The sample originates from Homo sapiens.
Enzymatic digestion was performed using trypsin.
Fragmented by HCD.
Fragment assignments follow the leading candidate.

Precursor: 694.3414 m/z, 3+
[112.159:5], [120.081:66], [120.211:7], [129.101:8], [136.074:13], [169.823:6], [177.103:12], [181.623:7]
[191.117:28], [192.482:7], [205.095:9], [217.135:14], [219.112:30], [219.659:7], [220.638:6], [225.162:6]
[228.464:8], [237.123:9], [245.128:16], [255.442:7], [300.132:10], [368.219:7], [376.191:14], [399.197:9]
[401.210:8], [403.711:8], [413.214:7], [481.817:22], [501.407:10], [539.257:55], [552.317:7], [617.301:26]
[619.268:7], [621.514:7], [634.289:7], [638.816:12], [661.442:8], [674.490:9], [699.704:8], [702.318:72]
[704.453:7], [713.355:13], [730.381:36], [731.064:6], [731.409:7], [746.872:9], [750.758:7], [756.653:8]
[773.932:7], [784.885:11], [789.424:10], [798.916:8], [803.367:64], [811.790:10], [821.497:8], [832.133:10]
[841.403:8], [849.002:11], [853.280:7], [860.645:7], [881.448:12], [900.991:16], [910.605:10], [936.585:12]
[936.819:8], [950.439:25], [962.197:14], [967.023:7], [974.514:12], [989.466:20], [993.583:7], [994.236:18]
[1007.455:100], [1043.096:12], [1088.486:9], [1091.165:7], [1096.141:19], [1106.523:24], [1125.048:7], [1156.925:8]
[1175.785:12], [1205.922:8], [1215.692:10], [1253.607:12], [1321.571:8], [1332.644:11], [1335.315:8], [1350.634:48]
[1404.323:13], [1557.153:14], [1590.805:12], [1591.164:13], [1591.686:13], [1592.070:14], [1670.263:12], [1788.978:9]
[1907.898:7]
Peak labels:
376.191 → y3+
539.257 → y4+
702.318 → y5+
803.367 → y6+
950.439 → y7+
1007.455 → y8+
1106.523 → y9+
1253.607 → y10+
1350.634 → y11+
219.112 → b2+
617.301 → b6+
730.381 → b7+
974.514 → b9+
1332.644 → y11-H2O+
713.355 → b7-NH3+
191.117 → a2+
177.103 → int(GF-CO)
205.095 → int(GF)
217.135 → int(PF-CO)
245.128 → int(PF)
300.132 → int(GNQ)
399.197 → int(VGNQ)
413.214 → int(GNQL)
120.081 → Imm-F
136.074 → Imm-Y
Peptide matches: {"AFVGNQLPFVGFTYYSNR as its M+1 isotope": "90%"}
Mods: none
Molecular formula: C99H138N24O26
Monoisotopic mass: 2079.0214 Da
Intensity explained: 52%
Cleavages seen: 11 of 17
Species: Homo sapiens
Observed mass: 2080.002 Da (M+1 peak)